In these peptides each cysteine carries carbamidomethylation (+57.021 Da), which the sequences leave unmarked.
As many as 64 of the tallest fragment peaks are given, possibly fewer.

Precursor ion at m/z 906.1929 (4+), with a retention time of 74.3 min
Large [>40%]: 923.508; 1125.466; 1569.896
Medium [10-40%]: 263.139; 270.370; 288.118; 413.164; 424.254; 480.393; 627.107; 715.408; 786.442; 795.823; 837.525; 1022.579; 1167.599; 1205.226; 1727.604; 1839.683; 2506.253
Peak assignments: 715.408 [y6], 786.442 [y7 +A], 923.508 [y8 +H], 1022.579 [y9 +V], 263.139 [b2 +YV], 1125.466 [b9], 413.164 [int. PAED]
Candidate peptides:
* YVYQMSHDTPAEDSVISFVTGNSAVHAIADQLR | tentative
Neutral mass: 3620.742 Da

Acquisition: Sample origin: Schistosoma mansoni. The sample: material: esophageal fragment; time: adult, 45 days after mouse infection. The peptides come from proteins digested with trypsin.